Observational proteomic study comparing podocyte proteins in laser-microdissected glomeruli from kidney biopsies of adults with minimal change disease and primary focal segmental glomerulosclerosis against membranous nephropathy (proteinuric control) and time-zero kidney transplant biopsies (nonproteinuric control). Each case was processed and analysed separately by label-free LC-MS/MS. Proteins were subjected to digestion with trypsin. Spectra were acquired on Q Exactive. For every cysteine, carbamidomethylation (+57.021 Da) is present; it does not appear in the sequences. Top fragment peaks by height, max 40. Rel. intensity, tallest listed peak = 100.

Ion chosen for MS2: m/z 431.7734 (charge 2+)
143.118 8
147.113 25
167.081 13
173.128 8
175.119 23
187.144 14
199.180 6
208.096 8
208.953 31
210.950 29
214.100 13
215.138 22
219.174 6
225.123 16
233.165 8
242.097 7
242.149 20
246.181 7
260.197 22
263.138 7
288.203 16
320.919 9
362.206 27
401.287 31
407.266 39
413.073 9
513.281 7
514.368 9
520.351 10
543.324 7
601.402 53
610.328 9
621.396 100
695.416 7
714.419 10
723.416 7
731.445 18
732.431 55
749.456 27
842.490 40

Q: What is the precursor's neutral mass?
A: Using (m/z − 1.00728) × 2, the mass is 861.532 Da.

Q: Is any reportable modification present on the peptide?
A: No modifications to list.

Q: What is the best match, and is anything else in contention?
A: LQTIFLK (prob. 0.99)

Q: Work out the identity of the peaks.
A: y1 +K = 147.113, y2 +L = 260.197, y3 +F = 407.266, y4 +I = 520.351, y5 +T = 621.396, y6 +Q = 749.456, b2 +LQ = 242.149, y6-H2O = 731.445, y6-NH3 = 732.431, b2-NH3 = 225.123, internal TI-CO = 187.144, internal TI = 215.138, internal TIF = 362.206

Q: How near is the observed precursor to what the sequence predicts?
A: The error is -0.2 ppm relative to the theoretical m/z of 431.7735.